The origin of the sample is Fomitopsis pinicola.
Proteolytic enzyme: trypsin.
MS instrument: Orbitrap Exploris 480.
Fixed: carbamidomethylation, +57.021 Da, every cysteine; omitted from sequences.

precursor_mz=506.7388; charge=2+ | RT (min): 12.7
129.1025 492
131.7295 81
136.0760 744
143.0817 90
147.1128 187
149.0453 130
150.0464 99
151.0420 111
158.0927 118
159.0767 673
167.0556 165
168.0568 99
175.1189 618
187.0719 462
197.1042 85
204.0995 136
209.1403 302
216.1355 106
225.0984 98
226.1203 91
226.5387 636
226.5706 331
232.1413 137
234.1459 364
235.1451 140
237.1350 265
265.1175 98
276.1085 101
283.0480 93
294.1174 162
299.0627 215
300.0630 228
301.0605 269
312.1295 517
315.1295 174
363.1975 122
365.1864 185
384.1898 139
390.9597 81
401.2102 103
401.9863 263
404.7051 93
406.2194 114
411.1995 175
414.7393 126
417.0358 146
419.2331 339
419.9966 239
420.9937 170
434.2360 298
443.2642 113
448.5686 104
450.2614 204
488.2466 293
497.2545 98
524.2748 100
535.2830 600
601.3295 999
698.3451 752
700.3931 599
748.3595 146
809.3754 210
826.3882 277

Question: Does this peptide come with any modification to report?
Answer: The answer is no.

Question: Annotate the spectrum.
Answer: 175.1189 is y1 +R, 363.1975 is y3 +TS, 434.2360 is y4 +A, 535.2830 is y5 +T, 698.3451 is y6 +Y, 187.0719 is b2 +DA, 315.1295 is b3 +Q, 158.0927 is y1-NH3, 809.3754 is y7-NH3, 404.7051 is y7-H2O^2, 159.0767 is a2, 136.0760 is immonium Y

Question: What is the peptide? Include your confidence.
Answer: DAQYTATSR (99%)

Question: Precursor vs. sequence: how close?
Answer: The deviation from the calculated m/z of 506.7383 is +0.9 ppm.

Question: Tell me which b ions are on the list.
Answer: b2 and b3.

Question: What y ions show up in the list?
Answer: y1, y3, y4, y5 and y6.

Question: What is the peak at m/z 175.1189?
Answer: You are looking at y1 at m/z 175.1189, which corresponds to the last residue (R), charge 1+.